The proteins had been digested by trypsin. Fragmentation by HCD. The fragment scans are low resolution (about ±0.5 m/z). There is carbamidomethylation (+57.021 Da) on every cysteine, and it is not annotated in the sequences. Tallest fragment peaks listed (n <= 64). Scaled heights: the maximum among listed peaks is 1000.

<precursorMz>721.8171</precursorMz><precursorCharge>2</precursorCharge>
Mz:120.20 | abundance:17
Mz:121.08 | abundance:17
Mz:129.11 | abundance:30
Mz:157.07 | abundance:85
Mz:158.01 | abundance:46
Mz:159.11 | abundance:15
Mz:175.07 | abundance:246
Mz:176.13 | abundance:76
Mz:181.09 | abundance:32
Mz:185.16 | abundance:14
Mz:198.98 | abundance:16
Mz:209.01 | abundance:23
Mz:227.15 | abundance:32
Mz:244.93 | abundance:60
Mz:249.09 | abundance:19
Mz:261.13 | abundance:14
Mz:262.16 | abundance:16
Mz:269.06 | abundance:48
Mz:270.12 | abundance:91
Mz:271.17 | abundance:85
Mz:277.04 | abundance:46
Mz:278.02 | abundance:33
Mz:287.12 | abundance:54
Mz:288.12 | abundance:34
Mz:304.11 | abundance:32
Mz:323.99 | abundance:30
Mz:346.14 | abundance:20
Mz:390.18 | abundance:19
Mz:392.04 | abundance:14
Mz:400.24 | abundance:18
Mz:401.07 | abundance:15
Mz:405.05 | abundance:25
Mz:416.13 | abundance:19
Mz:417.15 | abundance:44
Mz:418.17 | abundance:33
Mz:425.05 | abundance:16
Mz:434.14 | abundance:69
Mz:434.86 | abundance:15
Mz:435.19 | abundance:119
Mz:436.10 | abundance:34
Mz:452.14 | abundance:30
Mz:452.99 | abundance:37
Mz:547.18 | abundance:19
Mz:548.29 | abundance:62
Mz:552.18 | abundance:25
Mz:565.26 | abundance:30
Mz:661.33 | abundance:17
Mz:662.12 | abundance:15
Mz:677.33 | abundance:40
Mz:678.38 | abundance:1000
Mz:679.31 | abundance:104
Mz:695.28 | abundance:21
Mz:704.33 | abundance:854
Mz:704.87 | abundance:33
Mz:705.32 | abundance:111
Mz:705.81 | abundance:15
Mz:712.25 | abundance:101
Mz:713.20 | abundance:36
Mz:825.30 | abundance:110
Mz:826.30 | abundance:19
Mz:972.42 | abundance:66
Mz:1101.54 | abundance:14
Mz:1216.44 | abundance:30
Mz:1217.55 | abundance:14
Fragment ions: 157.07: y1-H2O | 175.07: y1 | 209.01: b2-H2O | 227.15: b2 | 287.12: y2-NH3 | 304.11: y2 | 323.99: b3-H2O | 405.05: y3 | 452.99: b4-H2O | 552.18: y4 | 695.28: y5-NH3 | 712.25: y5 | 825.30: y6 | 826.30: y6 isotope | 972.42: y7 | 1216.44: y9 | 1217.55: y9 isotope
Best candidate: EPDEFLCFTER
P(correct): 0.99
Elemental formula: C63H91N15O22S
Theoretical neutral mass: 1441.6184 Da
Mass error: +0.9 ppm
Bonds covered: 8 of 10
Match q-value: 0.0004
Neutral mass: 1441.620 Da
Order not shown by the fragments: E1-P2, D3-E4